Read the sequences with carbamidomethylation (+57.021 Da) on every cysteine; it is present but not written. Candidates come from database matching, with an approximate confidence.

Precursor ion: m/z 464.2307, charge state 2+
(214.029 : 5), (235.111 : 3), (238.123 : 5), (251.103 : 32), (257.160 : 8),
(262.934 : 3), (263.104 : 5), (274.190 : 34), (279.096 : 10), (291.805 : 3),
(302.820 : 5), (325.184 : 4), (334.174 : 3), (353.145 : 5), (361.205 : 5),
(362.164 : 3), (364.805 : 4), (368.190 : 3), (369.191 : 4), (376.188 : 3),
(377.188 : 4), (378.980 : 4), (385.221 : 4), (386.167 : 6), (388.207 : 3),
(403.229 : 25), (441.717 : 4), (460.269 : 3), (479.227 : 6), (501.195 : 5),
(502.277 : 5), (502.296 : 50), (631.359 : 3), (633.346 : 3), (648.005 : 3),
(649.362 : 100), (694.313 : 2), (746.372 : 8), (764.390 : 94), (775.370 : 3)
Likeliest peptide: YDFVEVR
Confidence: near certain
PTMs: none
Precursor error: -3.2 ppm
Share of listed intensity explained: 78%
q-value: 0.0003
Order not shown by the fragments: V6-R7
Fragment annotation:
(214.029 : 5) n/a, (235.111 : 3) n/a, (238.123 : 5) n/a, (251.103 : 32) a(2)+, (257.160 : 8) y(2)-NH3+,
(262.934 : 3) n/a, (263.104 : 5) n/a, (274.190 : 34) y(2)+, (279.096 : 10) b(2)+, (291.805 : 3) n/a,
(302.820 : 5) n/a, (325.184 : 4) y(5)++, (334.174 : 3) n/a, (353.145 : 5) n/a, (361.205 : 5) n/a,
(362.164 : 3) n/a, (364.805 : 4) n/a, (368.190 : 3) n/a, (369.191 : 4) n/a, (376.188 : 3) int FVE,
(377.188 : 4) n/a, (378.980 : 4) n/a, (385.221 : 4) y(3)-H2O+, (386.167 : 6) n/a, (388.207 : 3) n/a,
(403.229 : 25) y(3)+, (441.717 : 4) n/a, (460.269 : 3) n/a, (479.227 : 6) n/a, (501.195 : 5) n/a,
(502.277 : 5) n/a, (502.296 : 50) y(4)+, (631.359 : 3) y(5)-H2O+, (633.346 : 3) n/a, (648.005 : 3) n/a,
(649.362 : 100) y(5)+, (694.313 : 2) n/a, (746.372 : 8) y(6)-H2O+, (764.390 : 94) y(6)+, (775.370 : 3) n/a

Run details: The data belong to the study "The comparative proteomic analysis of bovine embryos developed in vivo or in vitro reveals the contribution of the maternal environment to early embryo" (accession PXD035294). The sample is from Bos taurus. Proteins were proteolysed with trypsin. Mass spectrometer: timsTOF.